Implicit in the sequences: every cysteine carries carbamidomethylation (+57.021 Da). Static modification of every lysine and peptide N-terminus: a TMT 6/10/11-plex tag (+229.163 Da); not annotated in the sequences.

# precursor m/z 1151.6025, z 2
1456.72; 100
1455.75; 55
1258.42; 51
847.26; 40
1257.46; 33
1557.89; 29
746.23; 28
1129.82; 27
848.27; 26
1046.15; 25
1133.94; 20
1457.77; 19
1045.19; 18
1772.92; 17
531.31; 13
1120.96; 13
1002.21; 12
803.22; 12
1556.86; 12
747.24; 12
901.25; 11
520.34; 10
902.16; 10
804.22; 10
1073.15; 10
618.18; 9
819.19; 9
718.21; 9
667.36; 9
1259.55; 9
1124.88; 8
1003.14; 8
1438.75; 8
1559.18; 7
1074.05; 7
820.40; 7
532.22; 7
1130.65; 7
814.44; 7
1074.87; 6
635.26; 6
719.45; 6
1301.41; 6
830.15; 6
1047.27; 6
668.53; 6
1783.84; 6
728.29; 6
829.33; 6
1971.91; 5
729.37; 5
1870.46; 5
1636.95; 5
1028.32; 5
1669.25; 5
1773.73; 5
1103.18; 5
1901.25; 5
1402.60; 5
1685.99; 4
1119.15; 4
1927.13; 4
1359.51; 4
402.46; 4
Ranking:
1. TAESQTPTPSATSFFSGK | 0.99
Molecular formula: C96[13C]8H162N22[15N]2O34; Calculated mass: 2301.1894 Da; Error: +0.4 ppm; Intensity explained: 43%; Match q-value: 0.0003; Protein: Double-stranded RNA-specific adenosine deaminase (ADAR, P55265); Location: 596-613; Precursor neutral mass: 2301.190 Da; Order not fixed by the main ion series: A2-E3, P7-T8, P9-S10, S16-K18
Explained peaks: [(520.34, "y3"), (667.36, "y4"), (814.44, "y5"), (901.25, "y6"), (1002.21, "y7"), (1073.15, "y8"), (1257.46, "y10"), (1455.75, "y12"), (1556.86, "y13"), (1971.91, "y17"), (531.31, "b3"), (618.18, "b4"), (746.23, "b5"), (847.26, "b6"), (1045.19, "b8"), (1438.75, "y12-NH3"), (829.33, "b6-H2O"), (830.15, "b6-NH3"), (1028.32, "b8-NH3"), (718.21, "a5"), (819.19, "a6"), (747.24, "b5 13C"), (848.27, "b6 13C"), (1003.14, "y7 13C"), (1074.05, "y8 13C")]

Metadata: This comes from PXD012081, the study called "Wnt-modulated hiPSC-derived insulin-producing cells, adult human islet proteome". Taxon: Homo sapiens. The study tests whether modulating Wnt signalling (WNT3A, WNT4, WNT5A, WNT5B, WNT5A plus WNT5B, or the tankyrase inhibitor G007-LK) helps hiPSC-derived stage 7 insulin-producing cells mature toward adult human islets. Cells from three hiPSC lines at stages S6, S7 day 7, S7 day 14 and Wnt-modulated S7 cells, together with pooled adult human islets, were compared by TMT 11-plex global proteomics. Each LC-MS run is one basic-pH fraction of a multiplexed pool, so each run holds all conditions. Sample details: run type: fraction series; material: hiPSC-derived pancreatic endocrine cells and adult pancreatic islets (mixed in TMT pool); extract: basic pH reversed-phase peptide fraction. Proteins were digested with trypsin. Spectra were recorded on Orbitrap Fusion using CID fragmentation. The fragment scans are low resolution (about ±0.5 m/z).